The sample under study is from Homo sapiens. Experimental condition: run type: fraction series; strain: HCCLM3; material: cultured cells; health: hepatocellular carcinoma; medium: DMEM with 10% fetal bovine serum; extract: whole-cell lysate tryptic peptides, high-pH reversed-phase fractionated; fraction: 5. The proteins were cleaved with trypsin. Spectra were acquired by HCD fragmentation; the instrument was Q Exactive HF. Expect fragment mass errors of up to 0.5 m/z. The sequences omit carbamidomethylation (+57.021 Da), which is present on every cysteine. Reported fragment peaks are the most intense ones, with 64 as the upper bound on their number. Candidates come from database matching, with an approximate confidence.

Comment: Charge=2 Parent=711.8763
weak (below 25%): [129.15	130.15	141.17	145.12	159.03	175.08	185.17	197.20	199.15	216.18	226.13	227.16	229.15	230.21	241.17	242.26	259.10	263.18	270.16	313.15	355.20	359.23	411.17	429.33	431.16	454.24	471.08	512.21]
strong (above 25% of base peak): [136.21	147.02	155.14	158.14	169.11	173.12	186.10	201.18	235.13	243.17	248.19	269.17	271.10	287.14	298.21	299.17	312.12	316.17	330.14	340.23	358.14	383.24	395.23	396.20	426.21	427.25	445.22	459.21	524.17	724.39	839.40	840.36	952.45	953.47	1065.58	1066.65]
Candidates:
- QASALIDRPAPHF (98%)
PTMs: none; Elemental formula: C64H99N19O18; Calculated monoisotopic mass: 1421.7415 Da; Cleavages seen: 5 of 12; Source protein: Protein 4.1 (EPB41, P11171); Precursor neutral mass: 1421.738 Da
Annotation: 259.10 a3, 269.17 b3-H2O, 287.14 b3, 330.14 a4, 340.23 b4-H2O, 358.14 b4, 359.23 b4 isotope, 454.24 b5-NH3, 471.08 y4 or b5, 724.39 y6, 839.40 y7, 840.36 y7 isotope, 952.45 y8, 953.47 y8 isotope, 1065.58 y9, 1066.65 y9 isotope